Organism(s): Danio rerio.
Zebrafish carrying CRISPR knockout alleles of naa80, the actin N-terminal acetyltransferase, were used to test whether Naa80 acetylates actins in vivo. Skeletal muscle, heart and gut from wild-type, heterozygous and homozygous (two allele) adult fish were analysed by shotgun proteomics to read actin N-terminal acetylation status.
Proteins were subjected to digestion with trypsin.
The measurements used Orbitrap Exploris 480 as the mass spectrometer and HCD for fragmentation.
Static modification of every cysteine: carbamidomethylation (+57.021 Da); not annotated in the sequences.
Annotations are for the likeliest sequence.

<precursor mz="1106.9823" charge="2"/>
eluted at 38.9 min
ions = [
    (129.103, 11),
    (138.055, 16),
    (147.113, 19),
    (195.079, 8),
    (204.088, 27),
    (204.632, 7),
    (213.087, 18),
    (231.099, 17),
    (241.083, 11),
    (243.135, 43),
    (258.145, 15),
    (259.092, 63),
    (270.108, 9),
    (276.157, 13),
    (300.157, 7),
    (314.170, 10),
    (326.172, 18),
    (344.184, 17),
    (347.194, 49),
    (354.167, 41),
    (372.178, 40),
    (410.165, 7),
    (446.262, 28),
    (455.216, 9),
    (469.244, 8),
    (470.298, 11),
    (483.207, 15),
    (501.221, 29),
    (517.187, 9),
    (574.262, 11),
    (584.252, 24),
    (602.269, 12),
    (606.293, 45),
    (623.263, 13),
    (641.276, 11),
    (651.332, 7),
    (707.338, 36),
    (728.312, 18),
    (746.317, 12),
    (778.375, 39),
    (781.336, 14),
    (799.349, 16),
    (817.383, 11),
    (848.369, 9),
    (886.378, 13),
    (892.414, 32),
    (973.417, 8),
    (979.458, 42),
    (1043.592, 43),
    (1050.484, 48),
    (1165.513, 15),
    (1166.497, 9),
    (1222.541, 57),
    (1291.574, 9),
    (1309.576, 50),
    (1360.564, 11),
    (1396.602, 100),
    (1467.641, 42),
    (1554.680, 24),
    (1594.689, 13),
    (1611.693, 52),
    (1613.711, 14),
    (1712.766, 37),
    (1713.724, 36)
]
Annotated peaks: 147.113 y1 +K | 276.157 y2 +E | 347.194 y3 +A | 446.262 y4 +V | 606.293 y5 +C | 707.338 y6 +T | 778.375 y7 +A | 892.414 y8 +N | 979.458 y9 +S | 1050.484 y10 +A | 1165.513 y11 +D | 1222.541 y12 +G | 1309.576 y13 +S | 1396.602 y14 +S | 1467.641 y15 +A | 1554.680 y16 +S | 1611.693 y17 +G | 1712.766 y18 +T | 259.092 b2 +EE | 372.178 b3 +L | 501.221 b4 +E | 602.269 b5 +T | 746.317 b7 +GS | 129.103 y1-H2O | 258.145 y2-H2O | 574.262 y11-H2O++ | 1291.574 y13-H2O | 1594.689 y17-NH3 | 848.369 y18-NH3++ | 241.083 b2-H2O | 354.167 b3-H2O | 483.207 b4-H2O | 584.252 b5-H2O | 641.276 b6-H2O | 728.312 b7-H2O | 799.349 b8-H2O | 886.378 b9-H2O | 973.417 b10-H2O | 231.099 a2 | 344.184 a3 | 243.135 int EL | 300.157 int VAE
Sequence: EELETGSASSGDASNATCVAEK
Probability correct: 99%
Modifications: only the fixed ones; Mass error: +2.8 ppm; Cleavages seen: 20 of 21; From protein: Aspartyl aminopeptidase (dnpep, F1QRP8); Cleavage: one end was not made by the enzyme; Order not fixed by the main ion series: none